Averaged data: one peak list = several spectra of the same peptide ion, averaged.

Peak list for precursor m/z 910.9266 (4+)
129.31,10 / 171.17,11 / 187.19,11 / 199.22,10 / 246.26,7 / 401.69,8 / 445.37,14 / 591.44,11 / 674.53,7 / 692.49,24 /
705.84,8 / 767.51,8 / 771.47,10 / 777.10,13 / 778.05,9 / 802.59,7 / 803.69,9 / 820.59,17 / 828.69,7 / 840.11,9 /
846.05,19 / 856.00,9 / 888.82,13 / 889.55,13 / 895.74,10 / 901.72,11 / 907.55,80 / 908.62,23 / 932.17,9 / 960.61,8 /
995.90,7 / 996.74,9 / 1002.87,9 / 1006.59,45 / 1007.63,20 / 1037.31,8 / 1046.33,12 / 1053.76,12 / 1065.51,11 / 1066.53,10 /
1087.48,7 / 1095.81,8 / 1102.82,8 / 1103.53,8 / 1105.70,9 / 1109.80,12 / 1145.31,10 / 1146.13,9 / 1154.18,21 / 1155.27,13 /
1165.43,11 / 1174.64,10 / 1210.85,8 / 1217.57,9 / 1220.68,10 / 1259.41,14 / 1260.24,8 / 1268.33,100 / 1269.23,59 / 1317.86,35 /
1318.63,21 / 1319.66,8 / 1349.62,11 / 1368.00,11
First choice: TSQQSDVADREPSPANHVAN[Deamidated]SDLDVVSQTTDEVK (likely) / TSQQSDVADREPSPAN[Deamidated]HVANSDLDVVSQTTDEVK (unlikely)
Same sequence; the site is what is uncertain.
Peak annotations (top candidate):
129.31,10 y1-H2O / 171.17,11 b2-H2O / 187.19,11 ? / 199.22,10 ? / 246.26,7 y2 / 401.69,8 ? / 445.37,14 b4 / 591.44,11 y5 / 674.53,7 y6-H2O / 692.49,24 y6 /
705.84,8 ? / 767.51,8 ? / 771.47,10 ? / 777.10,13 ? / 778.05,9 ? / 802.59,7 y7-H2O / 803.69,9 ? / 820.59,17 y7 / 828.69,7 ? / 840.11,9 ? /
846.05,19 ? / 856.00,9 ? / 888.82,13 ? / 889.55,13 y8-H2O / 895.74,10 ? / 901.72,11 ? / 907.55,80 y8 / 908.62,23 y8 isotope / 932.17,9 ? / 960.61,8 b18++ /
995.90,7 b19++ / 996.74,9 ? / 1002.87,9 ? / 1006.59,45 y9 / 1007.63,20 y9 isotope / 1037.31,8 ? / 1046.33,12 ? / 1053.76,12 b20++ / 1065.51,11 ? / 1066.53,10 ? /
1087.48,7 ? / 1095.81,8 ? / 1102.82,8 ? / 1103.53,8 ? / 1105.70,9 y10 / 1109.80,12 ? / 1145.31,10 ? / 1146.13,9 ? / 1154.18,21 ? / 1155.27,13 ? /
1165.43,11 ? / 1174.64,10 ? / 1210.85,8 ? / 1217.57,9 b11 / 1220.68,10 y11 / 1259.41,14 ? / 1260.24,8 ? / 1268.33,100 y24-H2O++ or b24++ / 1269.23,59 ? / 1317.86,35 b25++ /
1318.63,21 ? / 1319.66,8 ? / 1349.62,11 ? / 1368.00,11 b26++

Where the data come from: The sample was taken from Zea mays. Fragmentation type: HCD. Fragment tolerance: 0.5 m/z.